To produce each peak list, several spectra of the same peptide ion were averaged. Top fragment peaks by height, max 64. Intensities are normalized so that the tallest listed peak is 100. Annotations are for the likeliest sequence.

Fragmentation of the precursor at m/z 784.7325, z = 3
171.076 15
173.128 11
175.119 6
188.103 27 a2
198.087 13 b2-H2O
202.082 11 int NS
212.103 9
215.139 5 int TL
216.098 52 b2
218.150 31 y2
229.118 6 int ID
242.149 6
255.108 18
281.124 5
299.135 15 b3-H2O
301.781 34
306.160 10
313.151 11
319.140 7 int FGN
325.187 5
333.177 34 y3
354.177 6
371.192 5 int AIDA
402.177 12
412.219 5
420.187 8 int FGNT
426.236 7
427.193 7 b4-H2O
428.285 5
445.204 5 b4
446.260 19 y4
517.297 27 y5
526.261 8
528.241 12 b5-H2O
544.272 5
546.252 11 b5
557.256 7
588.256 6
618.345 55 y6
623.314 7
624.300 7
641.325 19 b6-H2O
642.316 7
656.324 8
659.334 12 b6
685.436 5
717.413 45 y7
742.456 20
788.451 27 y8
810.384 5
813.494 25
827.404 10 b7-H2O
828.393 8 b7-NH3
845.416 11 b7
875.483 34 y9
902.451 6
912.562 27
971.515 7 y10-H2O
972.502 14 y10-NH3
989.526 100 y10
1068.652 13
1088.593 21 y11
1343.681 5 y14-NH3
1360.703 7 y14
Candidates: {"NTTQTLWFGNTVNSAVTAIDAK": "99%"}
Modifications: none
Molecular formula: C103H162N28O35
Calculated mass: 2351.1757 Da
Source protein: Uncharacterized protein YncE (yncE, P76116)
Residues: 98-119

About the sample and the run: Organism of origin: Escherichia coli. Fragmentation type: HCD.